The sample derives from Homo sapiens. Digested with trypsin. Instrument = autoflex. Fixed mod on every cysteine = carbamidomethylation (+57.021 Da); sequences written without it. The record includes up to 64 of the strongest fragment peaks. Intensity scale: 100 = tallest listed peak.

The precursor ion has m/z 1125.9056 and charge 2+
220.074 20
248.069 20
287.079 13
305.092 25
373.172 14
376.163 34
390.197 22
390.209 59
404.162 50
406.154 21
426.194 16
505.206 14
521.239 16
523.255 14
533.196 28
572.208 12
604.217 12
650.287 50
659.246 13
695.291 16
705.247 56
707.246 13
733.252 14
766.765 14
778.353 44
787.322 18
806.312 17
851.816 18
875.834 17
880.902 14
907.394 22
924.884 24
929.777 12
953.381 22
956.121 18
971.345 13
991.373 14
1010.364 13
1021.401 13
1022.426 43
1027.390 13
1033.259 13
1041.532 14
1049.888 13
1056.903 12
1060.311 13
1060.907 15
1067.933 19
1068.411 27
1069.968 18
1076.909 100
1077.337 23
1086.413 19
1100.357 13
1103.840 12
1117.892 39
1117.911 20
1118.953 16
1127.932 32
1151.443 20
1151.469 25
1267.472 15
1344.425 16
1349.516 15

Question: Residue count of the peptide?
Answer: It contains 20 residues.

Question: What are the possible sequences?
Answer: CSGVEGDVT(+79.97)DEDEGAEMSQR [almost certain]

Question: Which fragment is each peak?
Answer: a2 = 220.074; b2 = 248.069; b3-H2O = 287.079; b3 = 305.092; int(SGVE) = 373.172; a4 = 376.163; y3 = 390.209; b4 = 404.162; a5 = 505.206; b5 = 533.196; b6-H2O = 572.208; y5 = 650.287; b7 = 705.247; y7 = 778.353; y8 = 907.394; y17-H3PO4(2+) = 924.884; y18-H3PO4(2+) = 953.381; y9 = 1022.426; precursor-H3PO4(2+) = 1076.909; b10 = 1100.357; y10 = 1151.469; b12 = 1344.425; y12-H3PO4 = 1349.516

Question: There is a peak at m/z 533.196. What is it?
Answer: Peak at m/z 533.196, assigned b5: the first 5 residues (CSGVE), charge 1+.